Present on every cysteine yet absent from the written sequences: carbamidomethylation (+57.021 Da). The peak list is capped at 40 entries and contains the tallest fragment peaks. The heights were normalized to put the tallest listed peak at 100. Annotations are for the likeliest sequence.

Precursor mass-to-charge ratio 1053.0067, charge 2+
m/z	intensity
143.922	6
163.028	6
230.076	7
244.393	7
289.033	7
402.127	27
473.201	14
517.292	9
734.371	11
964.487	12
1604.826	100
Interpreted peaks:
734.371,y7
964.487,y9
1604.826,y15
230.076,b2
402.127,b4
Candidates, best first:
1. NDDGVPSTLLEMVSEGNSLK [90%]
Modified residues: none
Theoretical neutral mass: 2103.9994 Da
Share of listed intensity explained: 76%
Bond coverage: 5 of 19
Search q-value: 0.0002
Observed mass: 2103.999 Da
Order taken from the database: N1-D2, D3-G4, P6-E11, M12-V13, S14-K20

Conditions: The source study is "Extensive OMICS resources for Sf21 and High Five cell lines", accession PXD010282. The study's record names Spodoptera frugiperda and Trichoplusia ni. Sample conditions: strain: High Five; material: cells; extract: tryptic peptides, high pH reversed-phase prefractionated; method: MaxQuant Andromeda peak list, HCD FTMS. The proteins had been digested by trypsin. Peaks come from MaxQuant's processed lists, in which most multiply charged fragments are given as 1+.